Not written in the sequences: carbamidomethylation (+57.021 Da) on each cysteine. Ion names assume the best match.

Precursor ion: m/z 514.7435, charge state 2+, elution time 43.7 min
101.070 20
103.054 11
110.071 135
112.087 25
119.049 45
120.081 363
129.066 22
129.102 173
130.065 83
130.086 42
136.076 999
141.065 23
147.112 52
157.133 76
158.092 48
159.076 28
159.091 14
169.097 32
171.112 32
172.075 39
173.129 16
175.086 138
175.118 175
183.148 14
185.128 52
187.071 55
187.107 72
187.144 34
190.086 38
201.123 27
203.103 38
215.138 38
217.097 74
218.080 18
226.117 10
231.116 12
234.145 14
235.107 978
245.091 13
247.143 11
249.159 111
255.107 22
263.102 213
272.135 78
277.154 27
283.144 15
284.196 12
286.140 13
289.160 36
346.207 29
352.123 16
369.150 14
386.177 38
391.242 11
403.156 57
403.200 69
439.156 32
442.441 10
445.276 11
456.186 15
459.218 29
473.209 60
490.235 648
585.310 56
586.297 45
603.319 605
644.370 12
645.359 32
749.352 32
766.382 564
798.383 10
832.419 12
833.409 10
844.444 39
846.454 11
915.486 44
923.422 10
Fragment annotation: 112.09 is immonium R-NH3 | 120.08 is immonium F | 136.08 is immonium Y | 158.09 is y1-NH3+ | 173.13 is internal LS-CO | 175.12 is y1+ | 201.12 is internal LS | 235.11 is a2+ | 245.09 is b2-H2O+ | 249.16 is internal YL-CO | 263.10 is b2+ | 272.14 is y2-NH3+ | 277.15 is internal YL | 289.16 is y2+ | 386.18 is y3-NH3+ | 403.20 is y3+ | 473.21 is y4-NH3+ | 490.24 is y4+ | 585.31 is y5-H2O+ | 586.30 is y5-NH3+ | 603.32 is y5+ | 749.35 is y6-NH3+ | 766.38 is y6+
Putative peptide: DFYLSNNR
Estimated probability: 99%
Elemental formula: C45H65N13O15
Monoisotopic mass: 1027.4723 Da
Precursor mass error: +0.1 ppm
Bond coverage: 6 of 7
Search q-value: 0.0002
Precursor neutral mass: 1027.472 Da
Order taken from the database: D1-F2

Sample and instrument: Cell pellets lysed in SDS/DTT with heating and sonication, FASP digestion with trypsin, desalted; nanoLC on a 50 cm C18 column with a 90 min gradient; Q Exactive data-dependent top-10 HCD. Sample conditions: material: cell pellet. Protease used: trypsin. The instrument was Q Exactive.